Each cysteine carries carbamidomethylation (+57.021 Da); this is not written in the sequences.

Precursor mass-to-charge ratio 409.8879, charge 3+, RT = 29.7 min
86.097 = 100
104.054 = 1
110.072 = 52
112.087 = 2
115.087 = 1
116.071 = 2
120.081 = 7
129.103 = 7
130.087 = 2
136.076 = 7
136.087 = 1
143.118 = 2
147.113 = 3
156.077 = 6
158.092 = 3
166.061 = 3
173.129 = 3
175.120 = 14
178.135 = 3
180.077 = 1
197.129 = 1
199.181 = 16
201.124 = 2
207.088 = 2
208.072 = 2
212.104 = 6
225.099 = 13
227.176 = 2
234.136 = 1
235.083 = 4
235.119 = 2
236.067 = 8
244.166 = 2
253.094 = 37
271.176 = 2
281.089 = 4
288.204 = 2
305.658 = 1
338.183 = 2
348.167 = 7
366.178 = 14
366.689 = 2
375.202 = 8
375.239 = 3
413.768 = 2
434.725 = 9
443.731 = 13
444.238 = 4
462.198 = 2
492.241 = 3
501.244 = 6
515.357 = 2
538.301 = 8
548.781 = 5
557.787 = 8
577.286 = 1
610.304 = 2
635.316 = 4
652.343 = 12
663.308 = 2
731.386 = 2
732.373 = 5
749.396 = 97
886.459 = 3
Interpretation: LLDHPNYSIR
Confidence in the match: 99%
Modified residues: none | Molecular formula: C55H86N16O16 | Theoretical neutral mass: 1226.6408 Da | Precursor mass error: +0.9 ppm | Matched intensity: 84% | Backbone bonds with an ion: 9 of 9 | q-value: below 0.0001 | Protein match: Cytoskeleton-associated protein (FUG_LOCUS245004, A0A2H3FVA5) | Protein's organism: Gibberella zeae | Precursor neutral mass: 1226.642 Da
Fragment ions: 86.097 immonium L/I, 110.072 immonium H, 112.087 immonium R-NH3, 136.076 immonium Y, 158.092 y1-NH3, 173.129 internal SI-CO, 175.120 y1, 199.181 a2, 201.124 internal SI, 212.104 internal PN, 225.099 internal DH-CO, 227.176 b2, 235.119 internal HP, 253.094 internal DH, 271.176 y2-NH3, 288.204 y2, 366.178 internal LDH, 366.689 y6-NH3++, 375.202 y6++, 375.239 y3, 434.725 y7-H2O++, 443.731 y7++, 462.198 internal PNYS, 492.241 y8-H2O++, 501.244 y8++, 538.301 y4, 548.781 y9-H2O++, 557.787 y9++, 635.316 y5-NH3, 652.343 y5, 731.386 y6-H2O, 732.373 y6-NH3, 749.396 y6, 886.459 y7

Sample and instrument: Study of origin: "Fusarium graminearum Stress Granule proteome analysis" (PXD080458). Species of origin: Fusarium graminearum. Stress granule-enriched fraction separated by SDS-PAGE; bands excised and trypsin digested; EASY-nLC-1000 with PepMap C18, 90 min gradient; Q Exactive, positive mode, data-dependent top-10 HCD. The sample: extract: stress granule-enriched fraction. Peptides were produced with trypsin as the protease. Note that the instrument was Q Exactive.